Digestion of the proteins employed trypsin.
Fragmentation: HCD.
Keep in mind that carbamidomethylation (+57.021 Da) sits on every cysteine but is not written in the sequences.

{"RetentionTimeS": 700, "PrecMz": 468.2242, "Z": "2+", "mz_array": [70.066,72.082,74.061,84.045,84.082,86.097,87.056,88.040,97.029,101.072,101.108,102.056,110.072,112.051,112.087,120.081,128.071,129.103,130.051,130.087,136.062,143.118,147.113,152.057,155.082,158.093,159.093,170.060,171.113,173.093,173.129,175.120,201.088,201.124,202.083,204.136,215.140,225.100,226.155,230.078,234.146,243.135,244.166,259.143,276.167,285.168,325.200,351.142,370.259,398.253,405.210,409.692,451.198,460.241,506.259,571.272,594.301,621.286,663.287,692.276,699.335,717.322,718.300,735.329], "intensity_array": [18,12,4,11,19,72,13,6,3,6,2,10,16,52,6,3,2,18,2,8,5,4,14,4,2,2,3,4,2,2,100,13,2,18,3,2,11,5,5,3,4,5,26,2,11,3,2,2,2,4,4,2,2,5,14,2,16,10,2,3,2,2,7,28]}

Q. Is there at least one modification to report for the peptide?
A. None to report.

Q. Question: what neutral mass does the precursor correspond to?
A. (m/z − 1.00728) × 2 = 934.434 Da.

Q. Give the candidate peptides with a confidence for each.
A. SLNDTETR 0.99

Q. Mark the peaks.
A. imm. T (74.061) | imm. E-H2O (84.045) | imm. L/I (86.097) | imm. N (87.056) | imm. D (88.040) | imm. E (102.056) | imm. R-NH3 (112.087) | y1-NH3 (158.093) | a2 (173.129) | y1 (175.120) | b2 (201.124) | int(ND-CO) (202.083) | int(ND) (230.078) | y2-NH3 (259.143) | y2 (276.167) | y3 (405.210) | y4 (506.259) | y5 (621.286) | y6-H2O (717.322) | y6-NH3 (718.300) | y6 (735.329)

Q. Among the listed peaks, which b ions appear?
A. b2.